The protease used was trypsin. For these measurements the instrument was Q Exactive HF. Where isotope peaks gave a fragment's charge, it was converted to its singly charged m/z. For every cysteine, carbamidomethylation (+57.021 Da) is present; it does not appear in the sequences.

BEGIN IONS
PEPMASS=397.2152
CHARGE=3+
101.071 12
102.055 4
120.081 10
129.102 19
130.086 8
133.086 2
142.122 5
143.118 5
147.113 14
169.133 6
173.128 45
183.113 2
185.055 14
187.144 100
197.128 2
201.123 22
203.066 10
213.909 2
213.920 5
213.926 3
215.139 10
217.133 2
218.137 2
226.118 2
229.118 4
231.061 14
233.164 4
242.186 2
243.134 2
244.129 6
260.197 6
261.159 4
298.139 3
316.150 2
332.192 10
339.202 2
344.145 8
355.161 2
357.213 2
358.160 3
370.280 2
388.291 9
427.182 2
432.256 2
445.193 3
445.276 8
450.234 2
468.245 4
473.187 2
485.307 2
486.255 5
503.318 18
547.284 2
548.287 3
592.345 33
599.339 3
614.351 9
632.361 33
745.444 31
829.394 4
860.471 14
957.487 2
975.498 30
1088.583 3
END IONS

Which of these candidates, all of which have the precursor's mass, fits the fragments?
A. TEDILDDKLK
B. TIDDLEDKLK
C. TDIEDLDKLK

B
The counts of b and y ions that match are 5 for A, 11 for B and 6 for C.

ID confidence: 99%
Ions assigned:
y1 +K	147.11
y2 +L	260.20
y3 +K	388.29
y4 +D	503.32
y5 +E	632.36
y6 +L	745.44
y7 +D	860.47
y8 +D	975.50
y9 +I	1088.58
b2 +TI	215.14
b4 +DD	445.19
y1-H2O	129.10
y1-NH3	130.09
y2-H2O	242.19
y3-H2O	370.28
y4-H2O	485.31
y5-H2O	614.35
y8-H2O	957.49
b2-H2O	197.13
b4-H2O	427.18
a2	187.14
ID-CO internal	201.12
DD-CO internal	203.07
ID internal	229.12
DD internal	231.06
LE internal	243.13
DK internal	244.13
IDD internal	344.15
DKL internal	357.21
DLE internal	358.16
DDLE internal	473.19
LEDK internal	486.26
E immonium	102.06